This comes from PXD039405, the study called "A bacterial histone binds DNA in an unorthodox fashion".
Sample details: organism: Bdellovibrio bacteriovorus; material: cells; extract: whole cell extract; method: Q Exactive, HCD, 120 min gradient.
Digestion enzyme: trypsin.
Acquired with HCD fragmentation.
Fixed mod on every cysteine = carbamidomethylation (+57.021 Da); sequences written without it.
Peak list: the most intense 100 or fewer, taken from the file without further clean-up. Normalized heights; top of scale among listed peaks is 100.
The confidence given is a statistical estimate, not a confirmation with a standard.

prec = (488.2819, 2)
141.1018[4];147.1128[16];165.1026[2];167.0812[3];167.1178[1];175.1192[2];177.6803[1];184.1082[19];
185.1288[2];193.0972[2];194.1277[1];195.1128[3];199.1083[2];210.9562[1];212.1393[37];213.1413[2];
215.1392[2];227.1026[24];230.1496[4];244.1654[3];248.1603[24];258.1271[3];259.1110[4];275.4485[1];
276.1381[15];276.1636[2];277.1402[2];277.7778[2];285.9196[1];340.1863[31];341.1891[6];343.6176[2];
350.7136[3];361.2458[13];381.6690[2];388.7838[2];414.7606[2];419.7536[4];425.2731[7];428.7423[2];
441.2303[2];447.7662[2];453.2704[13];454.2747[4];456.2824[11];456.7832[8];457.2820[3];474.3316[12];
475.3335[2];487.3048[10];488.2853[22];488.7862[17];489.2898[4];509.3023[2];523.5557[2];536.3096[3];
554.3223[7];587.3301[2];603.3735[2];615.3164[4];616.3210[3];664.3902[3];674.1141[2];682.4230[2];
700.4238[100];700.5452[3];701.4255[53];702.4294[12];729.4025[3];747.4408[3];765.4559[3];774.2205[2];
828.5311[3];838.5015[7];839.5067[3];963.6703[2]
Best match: M(ox)KPEILTK [0.99]
Chemical formula: C43H78N10O13S | Precursor error: +2.2 ppm | Share of listed intensity explained: 73% | Backbone bonds with an ion: 7 of 7 | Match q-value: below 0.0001 | Organism: Bdellovibrio bacteriovorus | Precursor neutral mass: 974.549 Da
Fragment annotation:
700.4238: y6+
701.4255: y6+ isotope
212.1393: b2-CH4SO+
340.1863: int(PEI)
248.1603: y2+
227.1026: int(PE)
147.1128: y1+
276.1381: b2+
361.2458: y3+
453.2704: int(PEIL)
474.3316: y4+
702.4294: y6+ 2nd isotope
456.2824: precursor-CH4SO++
456.7832: precursor-CH4SO++ isotope
554.3223: int(PEILT)
341.1891: int(PEI) isotope
454.2747: int(PEIL) isotope
615.3164: b5+
230.1496: y2-H2O+
259.1110: b2-NH3+
350.7136: y6++
258.1271: b2-H2O+
765.4559: b7-CH4SO+
457.2820: precursor-CH4SO++ 2nd isotope
616.3210: b5+ isotope
828.5311: y7+
277.1402: b2+ isotope
215.1392: int(LT)
475.3335: y4+ isotope
199.1083: int(PE-CO)
682.4230: y6-H2O+
603.3735: y5+
213.1413: b2-CH4SO+ isotope
414.7606: y7++